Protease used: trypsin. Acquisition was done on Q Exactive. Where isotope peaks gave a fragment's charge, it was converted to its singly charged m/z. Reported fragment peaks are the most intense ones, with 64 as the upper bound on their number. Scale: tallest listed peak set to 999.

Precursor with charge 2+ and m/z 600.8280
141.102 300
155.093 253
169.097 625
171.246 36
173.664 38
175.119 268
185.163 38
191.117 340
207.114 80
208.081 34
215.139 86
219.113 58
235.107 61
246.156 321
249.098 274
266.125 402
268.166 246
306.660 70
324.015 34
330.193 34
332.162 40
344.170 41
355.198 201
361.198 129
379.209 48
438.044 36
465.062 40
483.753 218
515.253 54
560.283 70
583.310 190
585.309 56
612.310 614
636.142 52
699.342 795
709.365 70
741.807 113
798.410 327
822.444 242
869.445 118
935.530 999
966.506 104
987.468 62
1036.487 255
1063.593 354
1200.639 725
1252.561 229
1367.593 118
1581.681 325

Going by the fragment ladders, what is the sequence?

Converting the precursor at m/z 600.8280 (2+) to neutral mass gives 1199.641 Da.

y ladder, starting at 19.018 for water plus a proton, read from the C-terminus:
y1 175.119: +156.101 = R
y2 246.156: +71.037 = A
y? 709.365: +463.209 = a gap, not read here
y? 822.444: +113.079 = L/I
y? 935.530: +113.086 = L/I
y? 1063.593: +128.063 = Q
What remains between the final y ion and the whole peptide (MH+)? 137.06 = H

b ladder (N-terminus first), start = proton (1.007):
b2 266.125: +265.118 = a gap, perhaps H + Q
b3 379.209: +113.084 = L/I

What the steps support is HQLL<gap 463.209>AR; they leave the rest open. Each L may be isoleucine.

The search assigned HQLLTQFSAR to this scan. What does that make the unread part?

TQFS accounts for the 463.209 gap (calc. 463.207).
The peptide's calculated mass is 1199.641 Da.

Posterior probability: 99%
Fragment matches:
ion	m/z
y8	935.530
b2	266.125
y9	1063.593
y2	246.156
b2-NH3	249.098
y1	175.119
y7	822.444
b6^2	361.198
y6	709.365
b3	379.209